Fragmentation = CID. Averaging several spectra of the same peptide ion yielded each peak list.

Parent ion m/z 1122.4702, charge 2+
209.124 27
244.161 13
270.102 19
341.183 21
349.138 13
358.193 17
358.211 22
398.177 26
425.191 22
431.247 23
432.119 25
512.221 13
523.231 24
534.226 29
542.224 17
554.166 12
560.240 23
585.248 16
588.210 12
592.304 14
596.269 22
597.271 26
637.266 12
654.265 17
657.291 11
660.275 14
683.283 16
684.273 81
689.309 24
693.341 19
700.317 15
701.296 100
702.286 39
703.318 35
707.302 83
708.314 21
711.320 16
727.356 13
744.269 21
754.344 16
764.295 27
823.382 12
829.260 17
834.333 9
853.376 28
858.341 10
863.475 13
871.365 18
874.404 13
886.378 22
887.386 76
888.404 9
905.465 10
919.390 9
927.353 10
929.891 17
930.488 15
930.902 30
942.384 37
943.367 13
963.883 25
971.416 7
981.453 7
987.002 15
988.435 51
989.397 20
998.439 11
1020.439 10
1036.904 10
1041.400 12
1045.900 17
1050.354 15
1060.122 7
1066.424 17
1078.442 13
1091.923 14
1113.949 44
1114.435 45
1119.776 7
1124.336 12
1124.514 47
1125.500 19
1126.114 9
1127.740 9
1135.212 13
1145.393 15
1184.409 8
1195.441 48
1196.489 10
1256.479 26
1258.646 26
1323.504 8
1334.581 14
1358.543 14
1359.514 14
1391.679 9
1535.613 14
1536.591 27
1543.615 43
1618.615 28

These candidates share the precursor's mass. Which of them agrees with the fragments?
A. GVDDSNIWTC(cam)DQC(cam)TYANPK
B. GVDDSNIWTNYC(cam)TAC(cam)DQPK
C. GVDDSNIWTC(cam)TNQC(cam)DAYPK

Pick A, GVDDSNIWTC(cam)DQC(cam)TYANPK.

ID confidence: high, 99%
Annotation: 701.296 b7; 684.273 b7-NH3; 887.386 b8; 988.435 b9; 1114.435 precursor-NH3++ M+1; 1113.949 precursor-NH3++; 1543.615 y12; 853.376 y7; 1256.479 y10; 358.211 y3; 341.183 y3-NH3; 693.341 y6; 683.283 b7-H2O; 592.304 y5; 244.161 y2; 1078.442 y9-H2O; 588.210 b6; 888.404 b8 M+1; 981.453 y8; 971.416 b9-NH3